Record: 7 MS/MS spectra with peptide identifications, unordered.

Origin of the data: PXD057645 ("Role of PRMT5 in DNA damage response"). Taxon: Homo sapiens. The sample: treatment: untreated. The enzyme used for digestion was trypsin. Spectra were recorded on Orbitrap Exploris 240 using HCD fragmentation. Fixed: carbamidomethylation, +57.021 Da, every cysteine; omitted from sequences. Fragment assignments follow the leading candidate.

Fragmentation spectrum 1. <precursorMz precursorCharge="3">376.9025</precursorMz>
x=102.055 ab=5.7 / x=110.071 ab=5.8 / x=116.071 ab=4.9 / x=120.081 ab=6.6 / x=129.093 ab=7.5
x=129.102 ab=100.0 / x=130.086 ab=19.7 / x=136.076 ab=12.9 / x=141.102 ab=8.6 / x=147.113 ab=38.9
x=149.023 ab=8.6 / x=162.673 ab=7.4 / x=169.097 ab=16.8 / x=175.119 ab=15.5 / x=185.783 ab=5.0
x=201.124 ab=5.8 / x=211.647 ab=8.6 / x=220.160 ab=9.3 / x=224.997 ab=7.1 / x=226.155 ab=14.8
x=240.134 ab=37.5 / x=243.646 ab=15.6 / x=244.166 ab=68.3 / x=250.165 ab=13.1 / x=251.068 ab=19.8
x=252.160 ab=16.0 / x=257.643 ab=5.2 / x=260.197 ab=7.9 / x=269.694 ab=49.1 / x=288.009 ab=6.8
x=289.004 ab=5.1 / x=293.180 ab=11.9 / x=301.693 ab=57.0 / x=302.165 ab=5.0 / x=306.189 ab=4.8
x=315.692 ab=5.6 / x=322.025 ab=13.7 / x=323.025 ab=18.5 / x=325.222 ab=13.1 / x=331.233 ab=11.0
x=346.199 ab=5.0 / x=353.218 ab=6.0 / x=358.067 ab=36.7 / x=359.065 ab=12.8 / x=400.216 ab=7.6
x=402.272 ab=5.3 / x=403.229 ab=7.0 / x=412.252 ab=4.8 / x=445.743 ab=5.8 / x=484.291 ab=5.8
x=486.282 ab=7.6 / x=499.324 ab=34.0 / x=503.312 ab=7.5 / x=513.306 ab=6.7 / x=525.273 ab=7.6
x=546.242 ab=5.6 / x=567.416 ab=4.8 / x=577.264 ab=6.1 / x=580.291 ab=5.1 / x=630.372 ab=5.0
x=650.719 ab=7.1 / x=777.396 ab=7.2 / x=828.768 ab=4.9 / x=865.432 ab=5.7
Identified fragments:
y1-H2O+ 129.102
y1-NH3+ 130.086
y1+ 147.113
y5++ 250.165
b4-NH3++ 257.643
y2+ 260.197
b5++ 315.692
y3+ 331.233
y4+ 402.272
y5+ 499.324
b5+ 630.372
Peptide call: KRM(ox)VVPAALK
Confidence: confident, 99%
Mods: oxidation on M3 | Precursor error: +0.7 ppm | Explained intensity: 27% | Neutral mass: 1127.686 Da | Order not fixed by the main ion series: K1-V5

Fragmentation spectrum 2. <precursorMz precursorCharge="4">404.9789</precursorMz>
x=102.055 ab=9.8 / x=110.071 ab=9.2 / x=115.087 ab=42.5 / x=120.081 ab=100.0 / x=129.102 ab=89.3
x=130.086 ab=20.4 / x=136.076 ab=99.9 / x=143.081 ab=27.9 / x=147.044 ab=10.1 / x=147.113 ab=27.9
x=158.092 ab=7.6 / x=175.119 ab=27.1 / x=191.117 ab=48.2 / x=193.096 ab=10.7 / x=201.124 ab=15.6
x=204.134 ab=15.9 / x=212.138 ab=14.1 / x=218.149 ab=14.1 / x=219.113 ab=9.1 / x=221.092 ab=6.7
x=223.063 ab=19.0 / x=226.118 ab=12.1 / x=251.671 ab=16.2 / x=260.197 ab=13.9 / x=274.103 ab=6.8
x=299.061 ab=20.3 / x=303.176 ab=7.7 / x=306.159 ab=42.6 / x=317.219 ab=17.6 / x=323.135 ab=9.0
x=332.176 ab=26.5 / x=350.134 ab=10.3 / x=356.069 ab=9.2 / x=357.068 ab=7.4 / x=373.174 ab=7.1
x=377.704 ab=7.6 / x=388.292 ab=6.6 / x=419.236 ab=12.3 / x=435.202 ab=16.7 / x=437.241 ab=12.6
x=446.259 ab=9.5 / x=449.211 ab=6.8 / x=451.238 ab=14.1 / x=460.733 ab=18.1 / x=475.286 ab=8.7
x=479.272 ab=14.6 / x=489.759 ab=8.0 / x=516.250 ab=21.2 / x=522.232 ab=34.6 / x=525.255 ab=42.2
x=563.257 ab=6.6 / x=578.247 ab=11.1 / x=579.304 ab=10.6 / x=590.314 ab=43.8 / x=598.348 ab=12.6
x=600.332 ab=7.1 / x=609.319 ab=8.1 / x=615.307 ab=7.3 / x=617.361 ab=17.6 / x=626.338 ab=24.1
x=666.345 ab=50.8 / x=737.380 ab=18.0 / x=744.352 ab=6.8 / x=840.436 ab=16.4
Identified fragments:
imm. F 120.081
y1-H2O+ 129.102
y1-NH3+ 130.086
y1+ 147.113
b2-CH4SO+ 212.138
PAG internal 226.118
y4++ 251.671
y2+ 260.197
b7++ 377.704
y3+ 388.292
b8++ 451.238
PRPAG internal 479.272
a5+ 598.348
y5-NH3+ 600.332
b5-NH3+ 609.319
b11++ 615.307
y5+ 617.361
b5+ 626.338
b7-NH3+ 737.380
Peptide call: M(ox)KPRPAGFVDNKLK
Confidence: confident, 99%
Mods: oxidation on M1 | Precursor error: -0.2 ppm | Explained intensity: 33% | Protein's organism: Homo sapiens | Neutral mass: 1615.886 Da | Order not fixed by the main ion series: M1-P5, A6-G7

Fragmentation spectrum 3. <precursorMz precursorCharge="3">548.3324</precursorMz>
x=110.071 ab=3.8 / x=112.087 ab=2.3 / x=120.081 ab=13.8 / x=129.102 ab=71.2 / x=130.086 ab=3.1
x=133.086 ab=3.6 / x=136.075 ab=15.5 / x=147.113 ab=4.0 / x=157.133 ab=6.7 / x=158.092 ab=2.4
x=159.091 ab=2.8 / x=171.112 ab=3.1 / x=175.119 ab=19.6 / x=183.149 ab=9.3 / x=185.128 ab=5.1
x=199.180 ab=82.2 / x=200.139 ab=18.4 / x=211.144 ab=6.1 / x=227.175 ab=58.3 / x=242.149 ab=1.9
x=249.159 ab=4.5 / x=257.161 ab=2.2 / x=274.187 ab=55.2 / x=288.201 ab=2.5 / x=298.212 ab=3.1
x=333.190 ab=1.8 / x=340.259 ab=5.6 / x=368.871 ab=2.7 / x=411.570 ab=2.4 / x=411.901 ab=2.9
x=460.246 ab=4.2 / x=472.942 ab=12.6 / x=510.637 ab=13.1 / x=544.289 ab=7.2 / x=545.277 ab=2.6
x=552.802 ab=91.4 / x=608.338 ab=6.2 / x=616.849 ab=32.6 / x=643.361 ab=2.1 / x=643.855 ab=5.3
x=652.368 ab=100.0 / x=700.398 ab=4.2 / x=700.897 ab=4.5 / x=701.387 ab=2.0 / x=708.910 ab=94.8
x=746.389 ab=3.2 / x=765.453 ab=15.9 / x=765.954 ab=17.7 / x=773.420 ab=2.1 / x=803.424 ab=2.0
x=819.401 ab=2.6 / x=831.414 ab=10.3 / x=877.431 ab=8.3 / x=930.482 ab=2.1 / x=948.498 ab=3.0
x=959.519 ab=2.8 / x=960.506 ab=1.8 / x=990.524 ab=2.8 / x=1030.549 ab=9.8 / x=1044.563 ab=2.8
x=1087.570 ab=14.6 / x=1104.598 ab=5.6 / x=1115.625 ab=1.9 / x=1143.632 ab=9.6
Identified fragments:
imm. R-NH3 112.087
imm. F 120.081
IA-CO internal 157.133
y1-NH3+ 158.092
y1+ 175.119
PI-CO internal 183.149
IA internal 185.128
a2+ 199.180
AK internal 200.139
PI internal 211.144
b2+ 227.175
y2-NH3+ 257.161
y2+ 274.187
LIA internal 298.212
b3+ 340.259
y4+ 460.246
y12+++ 472.942
y13+++ 510.637
y9-NH3++ 544.289
y9++ 552.802
y10-NH3++ 608.338
y10++ 616.849
y11-H2O++ 643.361
y11-NH3++ 643.855
y11++ 652.368
y12-NH3++ 700.398
y12-NH3++ isotope 700.897
y12++ 708.910
y6-NH3+ 746.389
y13++ 765.453
y13++ isotope 765.954
y7-NH3+ 877.431
y8-NH3+ 990.524
y9-NH3+ 1087.570
y9+ 1104.598
Peptide call: ILIAKPIMFRGEVR
Confidence: confident, 99%
Mods: none | Precursor error: +0.1 ppm | Explained intensity: 80% | Protein's organism: Homo sapiens | Neutral mass: 1641.975 Da | Order not fixed by the main ion series: P6-R10, G11-E12

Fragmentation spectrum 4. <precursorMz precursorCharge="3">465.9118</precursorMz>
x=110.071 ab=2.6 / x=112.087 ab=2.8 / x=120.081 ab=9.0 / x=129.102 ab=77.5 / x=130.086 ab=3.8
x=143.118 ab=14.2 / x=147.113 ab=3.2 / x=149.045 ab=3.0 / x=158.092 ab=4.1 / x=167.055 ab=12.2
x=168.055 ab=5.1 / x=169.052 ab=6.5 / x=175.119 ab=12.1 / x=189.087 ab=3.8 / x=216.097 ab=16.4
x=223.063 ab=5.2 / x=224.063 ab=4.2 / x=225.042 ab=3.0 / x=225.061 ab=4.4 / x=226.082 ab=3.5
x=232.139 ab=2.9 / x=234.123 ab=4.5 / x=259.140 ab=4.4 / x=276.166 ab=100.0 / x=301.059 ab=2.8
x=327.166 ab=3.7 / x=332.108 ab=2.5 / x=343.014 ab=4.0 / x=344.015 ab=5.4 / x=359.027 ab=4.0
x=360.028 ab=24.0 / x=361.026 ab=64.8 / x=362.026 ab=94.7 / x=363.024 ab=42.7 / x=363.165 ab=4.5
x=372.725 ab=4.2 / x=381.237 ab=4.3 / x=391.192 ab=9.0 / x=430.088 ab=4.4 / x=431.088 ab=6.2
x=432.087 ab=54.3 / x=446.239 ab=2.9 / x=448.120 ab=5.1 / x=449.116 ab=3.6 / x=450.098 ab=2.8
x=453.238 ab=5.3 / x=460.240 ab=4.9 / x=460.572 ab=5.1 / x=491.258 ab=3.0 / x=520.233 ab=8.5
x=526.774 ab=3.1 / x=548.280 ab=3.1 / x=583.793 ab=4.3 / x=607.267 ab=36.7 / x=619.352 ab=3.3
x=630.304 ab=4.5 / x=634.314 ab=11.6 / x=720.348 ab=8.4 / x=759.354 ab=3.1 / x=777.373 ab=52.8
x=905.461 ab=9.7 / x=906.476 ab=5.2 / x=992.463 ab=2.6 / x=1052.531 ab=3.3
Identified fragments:
imm. R-NH3 112.087
imm. F 120.081
y1-NH3+ 158.092
y1+ 175.119
y2-NH3+ 259.140
y2+ 276.166
b3-NH3+ 327.166
SED internal 332.108
TNF internal 363.165
y3+ 391.192
y8++ 453.238
precursor-NH3+++ 460.240
precursor-NH3+++ isotope 460.572
b4+ 491.258
y4+ 520.233
y9++ 526.774
y10++ 583.793
y5+ 607.267
b5+ 619.352
y11++ 634.314
y6+ 720.348
y7-H2O+ 759.354
y7+ 777.373
y8+ 905.461
y9+ 1052.531
Peptide call: KTNFKGLSEDTR
Confidence: confident, 99%
Mods: none | Precursor error: -1.3 ppm | Explained intensity: 38% | Protein's organism: Homo sapiens | Neutral mass: 1394.714 Da | Order not fixed by the main ion series: none

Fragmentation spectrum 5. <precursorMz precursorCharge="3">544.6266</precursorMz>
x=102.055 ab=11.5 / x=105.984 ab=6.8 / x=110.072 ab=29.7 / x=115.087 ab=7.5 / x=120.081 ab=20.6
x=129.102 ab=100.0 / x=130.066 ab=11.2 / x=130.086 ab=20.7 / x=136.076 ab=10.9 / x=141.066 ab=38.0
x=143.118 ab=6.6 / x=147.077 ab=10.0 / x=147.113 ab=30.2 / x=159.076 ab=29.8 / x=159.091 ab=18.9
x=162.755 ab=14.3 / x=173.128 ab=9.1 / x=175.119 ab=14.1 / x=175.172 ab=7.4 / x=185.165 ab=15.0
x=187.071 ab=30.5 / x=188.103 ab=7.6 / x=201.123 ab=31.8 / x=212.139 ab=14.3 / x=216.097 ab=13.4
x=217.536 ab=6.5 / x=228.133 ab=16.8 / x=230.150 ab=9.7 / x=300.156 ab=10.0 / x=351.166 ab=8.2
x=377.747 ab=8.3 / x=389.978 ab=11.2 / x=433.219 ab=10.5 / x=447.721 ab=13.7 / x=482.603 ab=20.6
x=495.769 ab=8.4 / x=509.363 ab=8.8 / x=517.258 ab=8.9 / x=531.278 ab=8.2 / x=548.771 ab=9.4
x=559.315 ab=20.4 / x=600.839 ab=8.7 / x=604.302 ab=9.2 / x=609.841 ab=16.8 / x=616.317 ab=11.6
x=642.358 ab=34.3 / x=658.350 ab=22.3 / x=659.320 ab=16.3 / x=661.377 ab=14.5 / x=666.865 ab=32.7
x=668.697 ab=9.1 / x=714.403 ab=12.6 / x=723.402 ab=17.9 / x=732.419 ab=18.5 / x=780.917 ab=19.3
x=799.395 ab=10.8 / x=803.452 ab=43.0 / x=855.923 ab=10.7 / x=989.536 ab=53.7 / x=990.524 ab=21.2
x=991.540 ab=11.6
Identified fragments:
y1-H2O+ 129.102
y1-NH3+ 130.086
y1+ 147.113
a2+ 159.076
imm. W 159.091
b2+ 187.071
NT-CO internal 188.103
y2-NH3+ 201.123
TK-H2O internal 212.139
NT internal 216.097
IN internal 228.133
TK internal 230.150
b3+ 300.156
y12+++ 482.603
y9++ 559.315
y10-H2O++ 600.839
y10++ 609.841
y11-NH3++ 658.350
y5+ 661.377
y11++ 666.865
y6-H2O+ 714.403
y12++ 723.402
y6+ 732.419
y13++ 780.917
y7+ 803.452
y8+ 989.536
Peptide call: ADINTKWAATRWAK
Confidence: confident, 99%
Mods: none | Precursor error: -0.0 ppm | Explained intensity: 59% | Protein's organism: Homo sapiens | Neutral mass: 1630.858 Da | Order not fixed by the main ion series: T10-A13

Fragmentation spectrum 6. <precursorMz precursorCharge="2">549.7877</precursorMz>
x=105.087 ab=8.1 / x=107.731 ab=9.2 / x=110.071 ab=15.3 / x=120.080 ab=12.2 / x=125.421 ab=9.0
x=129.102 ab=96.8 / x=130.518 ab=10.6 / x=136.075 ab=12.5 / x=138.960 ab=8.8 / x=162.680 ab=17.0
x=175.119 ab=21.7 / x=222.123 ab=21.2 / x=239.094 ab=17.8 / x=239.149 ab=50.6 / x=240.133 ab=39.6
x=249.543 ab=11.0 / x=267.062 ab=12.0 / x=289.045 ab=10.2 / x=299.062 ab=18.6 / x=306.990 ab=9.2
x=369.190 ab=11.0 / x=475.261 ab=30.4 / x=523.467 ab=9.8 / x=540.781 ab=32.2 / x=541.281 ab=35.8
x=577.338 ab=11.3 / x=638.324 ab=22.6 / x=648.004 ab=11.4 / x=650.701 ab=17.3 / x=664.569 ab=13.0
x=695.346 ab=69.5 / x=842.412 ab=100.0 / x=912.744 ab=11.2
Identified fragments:
imm. F 120.080
imm. Y 136.075
y1+ 175.119
b4-H2O++ 222.123
b2-H2O+ 239.149
b2-NH3+ 240.133
y4+ 475.261
precursor-H2O++ 540.781
precursor-H2O++ isotope 541.281
y5+ 638.324
y6+ 695.346
y7+ 842.412
Peptide call: QKFGYSVNR
Confidence: confident, 99%
Mods: none | Precursor error: -0.9 ppm | Explained intensity: 57% | Protein's organism: Homo sapiens | Neutral mass: 1097.561 Da | Order not fixed by the main ion series: Q1-K2, S6-N8

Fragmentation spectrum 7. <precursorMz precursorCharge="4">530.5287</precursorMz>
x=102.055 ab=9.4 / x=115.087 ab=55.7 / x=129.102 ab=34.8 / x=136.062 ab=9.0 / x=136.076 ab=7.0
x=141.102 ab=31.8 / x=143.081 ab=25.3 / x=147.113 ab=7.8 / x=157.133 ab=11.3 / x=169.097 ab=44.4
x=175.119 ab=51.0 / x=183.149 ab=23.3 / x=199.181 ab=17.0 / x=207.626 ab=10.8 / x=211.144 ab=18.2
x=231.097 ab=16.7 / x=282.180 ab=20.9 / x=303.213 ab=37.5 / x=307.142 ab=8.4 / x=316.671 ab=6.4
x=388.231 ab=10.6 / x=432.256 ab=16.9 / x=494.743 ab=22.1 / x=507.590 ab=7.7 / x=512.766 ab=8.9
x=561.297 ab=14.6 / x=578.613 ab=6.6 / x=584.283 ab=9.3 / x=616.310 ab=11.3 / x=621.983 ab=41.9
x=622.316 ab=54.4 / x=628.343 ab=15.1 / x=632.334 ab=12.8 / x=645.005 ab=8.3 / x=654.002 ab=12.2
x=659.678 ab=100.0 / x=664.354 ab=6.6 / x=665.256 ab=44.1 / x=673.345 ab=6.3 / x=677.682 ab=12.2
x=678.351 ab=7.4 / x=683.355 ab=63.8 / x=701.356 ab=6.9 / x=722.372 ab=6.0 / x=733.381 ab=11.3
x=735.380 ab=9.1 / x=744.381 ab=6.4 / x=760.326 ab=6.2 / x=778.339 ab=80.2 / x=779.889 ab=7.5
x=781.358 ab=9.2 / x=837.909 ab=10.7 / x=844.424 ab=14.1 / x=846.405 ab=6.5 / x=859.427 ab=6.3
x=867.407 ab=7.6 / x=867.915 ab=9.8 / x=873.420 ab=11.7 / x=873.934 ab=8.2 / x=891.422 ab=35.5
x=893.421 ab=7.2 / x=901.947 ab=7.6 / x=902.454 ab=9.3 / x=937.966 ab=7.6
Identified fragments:
imm. E 102.055
a2+ 115.087
b2+ 143.081
y1+ 175.119
y3-H2O++ 207.626
TE internal 231.097
y2+ 303.213
y5++ 316.671
y3+ 432.256
y12+++ 507.590
y17++++ 512.766
y4+ 561.297
y14+++ 584.283
y15+++ 621.983
y15+++ isotope 622.316
b11++ 628.343
y5+ 632.334
y16+++ 659.678
y17+++ 683.355
y6+ 733.381
b13-H2O++ 735.380
b13++ 744.381
b15++ 844.424
y7-H2O+ 846.405
y14-NH3++ 867.407
y14-NH3++ isotope 867.915
Peptide call: AALLTERTRNEMTAEEKR
Confidence: confident, 99%
Mods: none | Precursor error: +0.3 ppm | Explained intensity: 51% | Protein's organism: Homo sapiens | Neutral mass: 2118.086 Da | Order not fixed by the main ion series: T5-E6, R7-E11